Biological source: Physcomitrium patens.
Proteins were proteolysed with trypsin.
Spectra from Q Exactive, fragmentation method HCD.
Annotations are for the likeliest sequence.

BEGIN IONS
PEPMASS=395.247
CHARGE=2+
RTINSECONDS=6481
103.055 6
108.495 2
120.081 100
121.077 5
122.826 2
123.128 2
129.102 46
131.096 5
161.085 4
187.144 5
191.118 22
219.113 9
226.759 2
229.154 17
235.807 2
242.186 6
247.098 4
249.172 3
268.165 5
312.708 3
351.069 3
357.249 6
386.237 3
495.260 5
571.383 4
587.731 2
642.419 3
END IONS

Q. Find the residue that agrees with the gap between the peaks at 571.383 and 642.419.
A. Difference 71.036, in line with alanine (A) (residue mass 71.037).

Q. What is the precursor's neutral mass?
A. 788.479 Da [(m/z − 1.00728) × 2].

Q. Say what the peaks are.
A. y(2) = 229.154; y(3) = 357.249; y(5) = 571.383; y(6) = 642.419; b(2) = 219.113; y(6)-H2O 2+ = 312.708; a(2) = 191.118; int(LK) = 242.186; imm F = 120.081

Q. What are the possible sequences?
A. FATLKPL
Estimated probability: 95%
Other possibilities: none

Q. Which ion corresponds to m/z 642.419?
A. m/z 642.419 is labelled y(6), which refers to the last 6 residues (ATLKPL), charge 1+.

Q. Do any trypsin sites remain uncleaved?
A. The peptide contains none.

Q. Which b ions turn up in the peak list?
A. b2.

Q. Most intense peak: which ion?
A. Identity of m/z 120.081: imm F - the immonium ion of phenylalanine.